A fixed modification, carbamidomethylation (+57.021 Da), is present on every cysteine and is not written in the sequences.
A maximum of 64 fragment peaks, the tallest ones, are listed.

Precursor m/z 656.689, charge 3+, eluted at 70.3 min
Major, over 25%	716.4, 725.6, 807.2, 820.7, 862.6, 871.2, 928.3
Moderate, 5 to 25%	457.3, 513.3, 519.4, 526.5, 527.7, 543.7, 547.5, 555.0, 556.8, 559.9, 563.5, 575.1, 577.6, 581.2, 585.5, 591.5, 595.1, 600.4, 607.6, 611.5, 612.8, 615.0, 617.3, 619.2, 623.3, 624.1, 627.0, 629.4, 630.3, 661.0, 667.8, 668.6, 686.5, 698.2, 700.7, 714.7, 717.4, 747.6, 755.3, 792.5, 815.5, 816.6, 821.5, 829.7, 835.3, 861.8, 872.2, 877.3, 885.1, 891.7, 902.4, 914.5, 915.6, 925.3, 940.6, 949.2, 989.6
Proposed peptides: {"LNQYDLLGHVVGT[Formyl]EIIR": "strong, 85%"}
Chemical formula: C88H142N24O27
Explained intensity: 52%
Neutral mass: 1967.045 Da
Residues the ladder does not order: G8-H9, G12-R17
What each peak is: b4+ = 519.4, y10++ = 555.0, y11++ = 611.5, y16+++ = 619.2, b11++ = 627.0, y12++ = 667.8, y6+ = 716.4, y6+ iso1 = 717.4, y13++ = 725.6, y14++ = 807.2, y7+ = 815.5, y7+ iso1 = 816.6, y15++ = 871.2, y8+ = 914.5, y8+ iso1 = 915.6, y16++ = 928.3

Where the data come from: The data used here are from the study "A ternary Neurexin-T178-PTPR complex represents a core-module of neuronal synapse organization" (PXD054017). The study covers Mus musculus and Rattus norvegicus. Experimental condition: material: brain membrane fraction; treatment: affinity purification with anti-GBRA1; method: Orbitrap Elite, CID top10. Protease: trypsin. Fragment tolerance: 0.5 m/z.